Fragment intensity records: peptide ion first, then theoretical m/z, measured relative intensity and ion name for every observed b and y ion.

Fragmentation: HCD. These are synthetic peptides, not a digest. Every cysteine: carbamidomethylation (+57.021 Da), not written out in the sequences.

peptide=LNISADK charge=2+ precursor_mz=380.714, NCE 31
```text
147.113:34 (y1)
228.134:70 (b2)
262.140:55 (y2)
333.177:40 (y3)
341.218:1 (b3)
420.209:100 (y4)
533.293:53 (y5)
647.336:51 (y6)
```

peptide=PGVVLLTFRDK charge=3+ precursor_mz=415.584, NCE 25
```text
147.113:9 (y1)
155.081:22 (b2)
254.150:28 (b3)
262.140:2 (y2)
283.158:5 (y4^2)
333.682:26 (y5^2)
353.218:50 (b4)
390.224:16 (y6^2)
418.241:8 (y3)
446.766:16 (y7^2)
466.302:75 (b5)
492.305:1 (b9^2)
496.300:27 (y8^2)
545.835:15 (y9^2)
549.819:9 (b10^2)
565.309:41 (y4)
574.345:83 (y10^2)
579.386:12 (b6)
666.357:100 (y5)
680.434:1 (b7)
779.441:29 (y6)
892.525:12 (y7)
991.594:3 (y8)
```

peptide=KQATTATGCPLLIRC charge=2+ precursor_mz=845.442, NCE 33
```text
179.048:31 (y1)
257.161:32 (b2)
328.198:28 (b3)
335.150:28 (y2)
429.246:12 (b4)
448.234:24 (y3)
460.219:2 (b9^2)
530.293:6 (b5)
561.318:17 (y4)
601.330:11 (b6)
674.402:3 (y5)
702.378:6 (b7)
756.422:5 (b14^2)
771.455:59 (y6)
919.430:7 (b9)
931.485:18 (y7)
988.507:68 (y8)
1089.554:78 (y9)
1129.567:3 (b11)
1160.591:65 (y10)
1261.639:60 (y11)
1355.735:3 (b13)
1362.687:61 (y12)
1433.724:100 (y13)
1561.782:24 (y14)
```

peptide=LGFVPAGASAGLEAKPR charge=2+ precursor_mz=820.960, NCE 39
```text
171.113:12 (b2)
175.119:8 (y1)
272.172:13 (y2)
318.181:35 (b3)
400.267:2 (y3)
464.764:2 (y9^2)
471.304:15 (y4)
528.793:1 (y11^2)
564.312:3 (y12^2)
600.346:7 (y5)
612.838:9 (y13^2)
713.430:3 (y6)
770.452:16 (y7)
841.489:12 (y8)
928.521:22 (y9)
999.558:6 (y10)
1056.580:27 (y11)
1127.617:19 (y12)
1224.670:100 (y13)
1323.738:1 (y14)
```

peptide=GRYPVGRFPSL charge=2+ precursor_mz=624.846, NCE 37
```text
132.102:3 (y1)
214.130:49 (b2)
219.134:8 (y2)
315.672:1 (b6^2)
316.187:38 (y3)
377.193:17 (b3)
393.722:59 (b7^2)
436.753:23 (y8^2)
463.255:10 (y4)
467.256:11 (b8^2)
474.246:1 (b4)
515.783:3 (b9^2)
518.285:4 (y9^2)
559.299:12 (b10^2)
573.314:25 (b5)
596.335:4 (y10^2)
619.356:3 (y5)
630.336:10 (b6)
676.378:28 (y6)
775.446:20 (y7)
786.437:3 (b7)
872.499:100 (y8)
1035.562:44 (y9)
```

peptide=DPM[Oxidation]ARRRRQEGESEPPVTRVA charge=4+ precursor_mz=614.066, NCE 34
```text
189.123:1 (y2)
213.087:1 (b2)
321.700:17 (y6^2)
345.224:1 (y3)
370.227:100 (y7^2)
395.212:1 (b9^3)
438.227:2 (b10^3)
446.272:11 (y4)
500.248:4 (b12^3)
518.934:2 (y14^3)
529.259:3 (b13^3)
542.785:1 (y10^2)
570.968:1 (y15^3)
571.296:1 (y11^2)
572.273:32 (b14^3)
604.624:22 (b15^3)
623.001:1 (y16^3)
636.975:2 (b16^3)
642.393:61 (y6)
669.997:2 (b17^3)
739.446:31 (y7)
749.868:1 (b12^2)
788.737:5 (b20^3)
793.384:1 (b13^2)
857.906:6 (b14^2)
955.521:3 (y9)
```

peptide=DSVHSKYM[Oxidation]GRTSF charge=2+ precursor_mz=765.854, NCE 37
```text
166.086:10 (y1)
203.066:36 (b2)
439.194:100 (b4)
439.197:100 (y7^2)
503.245:11 (y8^2)
526.226:61 (b5)
567.289:45 (y5)
615.290:62 (y10^2)
654.321:26 (b6)
664.824:10 (y11^2)
714.324:18 (y6)
877.387:40 (y7)
1005.482:39 (y8)
1092.514:80 (y9)
1229.573:16 (y10)
```

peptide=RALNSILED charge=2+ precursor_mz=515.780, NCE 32
```text
134.045:20 (y1)
263.087:11 (y2)
271.656:5 (b5^2)
328.198:3 (b6^2)
341.230:2 (b3)
376.171:5 (y3)
455.272:6 (b4)
542.305:62 (b5)
655.389:100 (b6)
768.473:73 (b7)
897.515:10 (b8)
```